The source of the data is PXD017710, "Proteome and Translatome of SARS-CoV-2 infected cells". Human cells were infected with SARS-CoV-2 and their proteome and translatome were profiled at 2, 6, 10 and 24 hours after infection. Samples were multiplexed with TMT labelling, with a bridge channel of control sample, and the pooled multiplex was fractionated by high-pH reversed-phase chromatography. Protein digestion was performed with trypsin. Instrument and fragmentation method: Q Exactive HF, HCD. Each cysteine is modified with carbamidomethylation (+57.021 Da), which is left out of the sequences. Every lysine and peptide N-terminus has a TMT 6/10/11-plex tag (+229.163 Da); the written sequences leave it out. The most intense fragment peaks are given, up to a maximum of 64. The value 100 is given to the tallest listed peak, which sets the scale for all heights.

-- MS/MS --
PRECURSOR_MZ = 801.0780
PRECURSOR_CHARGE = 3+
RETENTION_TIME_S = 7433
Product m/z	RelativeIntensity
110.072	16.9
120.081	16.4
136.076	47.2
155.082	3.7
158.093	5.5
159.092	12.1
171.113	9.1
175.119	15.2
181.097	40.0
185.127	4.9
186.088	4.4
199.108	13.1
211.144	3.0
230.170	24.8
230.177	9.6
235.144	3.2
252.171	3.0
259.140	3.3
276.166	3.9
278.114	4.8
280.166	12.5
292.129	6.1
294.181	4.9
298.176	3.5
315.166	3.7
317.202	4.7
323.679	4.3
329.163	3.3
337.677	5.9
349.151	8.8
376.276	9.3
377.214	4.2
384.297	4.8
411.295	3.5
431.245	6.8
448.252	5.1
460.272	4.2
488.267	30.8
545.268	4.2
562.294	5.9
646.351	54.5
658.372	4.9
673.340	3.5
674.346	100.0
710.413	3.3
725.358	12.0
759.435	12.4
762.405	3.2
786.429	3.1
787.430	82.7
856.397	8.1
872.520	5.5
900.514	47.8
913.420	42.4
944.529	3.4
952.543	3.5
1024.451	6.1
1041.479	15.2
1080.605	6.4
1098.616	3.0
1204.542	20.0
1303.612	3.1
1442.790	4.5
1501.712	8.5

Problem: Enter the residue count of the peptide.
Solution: Number of residues: 19.

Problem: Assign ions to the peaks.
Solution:
mz,ion
175.119,y1
276.166,y2
377.214,y3
448.252,y4
562.294,y5
725.358,y6
856.397,y7
913.420,y8
1041.479,y9
1204.542,y10
1303.612,y11
1501.712,y13
317.202,b1
431.245,b2
488.267,b3
674.346,b4
787.430,b5
900.514,b6
1098.616,b8
158.093,y1-NH3
259.140,y2-NH3
545.268,y5-NH3
1024.451,y9-NH3
1080.605,b8-H2O
460.272,a3
646.351,a4
759.435,a5
872.520,a6
171.113,internal-PT-CO
181.097,internal-PT-H2O
186.088,internal-QG
199.108,internal-PT
211.144,internal-LP
278.114,internal-YN
280.166,internal-PTV-H2O
292.129,internal-YQ
298.176,internal-PTV
349.151,internal-YQG
136.076,imm Y
159.092,imm W
230.170,whole tag

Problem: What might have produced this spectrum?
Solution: SNGWILPTVYQGMYNATTR
Probability correct: 99%

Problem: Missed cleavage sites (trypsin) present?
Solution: It has none.

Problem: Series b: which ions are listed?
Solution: b1, b2, b3, b4, b5, b6 and b8.

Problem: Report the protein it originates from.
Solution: Aflatoxin B1 aldehyde reductase member 2 (AKR7A2, O43488), residues 187 to 205.